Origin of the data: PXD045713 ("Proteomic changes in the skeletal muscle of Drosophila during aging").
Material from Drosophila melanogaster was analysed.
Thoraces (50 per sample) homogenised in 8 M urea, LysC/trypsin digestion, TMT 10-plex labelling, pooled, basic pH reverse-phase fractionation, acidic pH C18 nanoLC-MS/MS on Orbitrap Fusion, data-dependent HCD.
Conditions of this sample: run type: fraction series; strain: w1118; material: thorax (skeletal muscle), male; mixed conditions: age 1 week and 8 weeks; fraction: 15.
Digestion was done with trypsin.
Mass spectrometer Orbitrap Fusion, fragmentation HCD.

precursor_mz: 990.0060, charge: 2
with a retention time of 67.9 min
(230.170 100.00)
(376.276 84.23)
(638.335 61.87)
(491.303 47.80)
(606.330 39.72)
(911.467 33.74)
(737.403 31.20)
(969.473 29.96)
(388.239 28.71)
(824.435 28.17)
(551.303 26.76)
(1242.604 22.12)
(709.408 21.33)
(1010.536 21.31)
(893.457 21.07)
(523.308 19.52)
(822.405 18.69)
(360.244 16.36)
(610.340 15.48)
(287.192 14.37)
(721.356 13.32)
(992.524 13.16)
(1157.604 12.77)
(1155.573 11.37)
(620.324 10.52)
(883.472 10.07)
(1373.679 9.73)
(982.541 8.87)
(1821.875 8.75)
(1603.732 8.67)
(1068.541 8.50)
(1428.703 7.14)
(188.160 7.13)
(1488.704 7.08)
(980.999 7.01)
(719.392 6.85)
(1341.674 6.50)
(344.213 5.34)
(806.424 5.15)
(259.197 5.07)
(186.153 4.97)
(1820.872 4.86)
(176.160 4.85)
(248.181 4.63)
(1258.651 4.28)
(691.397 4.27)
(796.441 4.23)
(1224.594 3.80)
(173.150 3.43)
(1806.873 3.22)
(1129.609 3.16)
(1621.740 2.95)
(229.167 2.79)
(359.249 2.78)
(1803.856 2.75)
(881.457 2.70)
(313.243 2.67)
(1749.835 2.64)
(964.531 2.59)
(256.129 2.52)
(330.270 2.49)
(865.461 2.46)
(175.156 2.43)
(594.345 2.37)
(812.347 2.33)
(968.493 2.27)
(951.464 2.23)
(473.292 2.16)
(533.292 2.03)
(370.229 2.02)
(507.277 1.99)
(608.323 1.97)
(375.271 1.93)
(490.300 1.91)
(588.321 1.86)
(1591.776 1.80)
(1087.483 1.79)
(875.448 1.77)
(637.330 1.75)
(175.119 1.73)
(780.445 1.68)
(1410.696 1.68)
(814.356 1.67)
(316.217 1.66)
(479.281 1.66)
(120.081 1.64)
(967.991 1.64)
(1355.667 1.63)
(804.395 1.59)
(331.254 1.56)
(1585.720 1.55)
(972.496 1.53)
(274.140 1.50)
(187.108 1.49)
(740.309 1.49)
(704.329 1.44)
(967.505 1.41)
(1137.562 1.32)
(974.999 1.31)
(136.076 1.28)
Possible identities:
1. [+229.1629]-GTYSVSSVFTDDDK[+229.1629], probability 99%
Modifications: a TMT 6/10/11-plex tag on the N-terminus and a TMT 6/10/11-plex tag on K14; Share of listed intensity explained: 88%; Taxon: Drosophila melanogaster; Neutral mass: 1977.997 Da; Order not shown by the fragments: none
Fragment assignments: y1+ (376.276); y2+ (491.303); y3+ (606.330); y4+ (721.356); y5+ (822.405); y6+ (969.473); y7+ (1068.541); y8+ (1155.573); y9+ (1242.604); y10+ (1341.674); y11+ (1428.703); y12+ (1591.776); b1+ (287.192); b2+ (388.239); b3+ (551.303); b4+ (638.335); b5+ (737.403); b6+ (824.435); b7+ (911.467); b8+ (1010.536); b9+ (1157.604); b10+ (1258.651); b11+ (1373.679); b12+ (1488.704); b13+ (1603.732); y1-NH3+ (359.249); y2-H2O+ (473.292); y3-H2O+ (588.321); y4-NH3+ (704.329); y5-H2O+ (804.395); y6-H2O+ (951.464); y8-H2O+ (1137.562); y9-H2O+ (1224.594); y11-H2O+ (1410.696); b2-H2O+ (370.229); b3-H2O+ (533.292); b4-H2O+ (620.324); b5-H2O+ (719.392); b6-H2O+ (806.424); b7-H2O+ (893.457); b8-H2O+ (992.524); b11-H2O+ (1355.667); b13-H2O+ (1585.720); a1+ (259.197); a2+ (360.244); a3+ (523.308); a4+ (610.340); a5+ (709.408); a6+ (796.441); a7+ (883.472); a8+ (982.541); a9+ (1129.609); prec-H2O++ (980.999); int SV (187.108); int SVS-H2O (256.129); int SVS (274.140); immonium F (120.081); immonium Y (136.076); whole tag (230.170)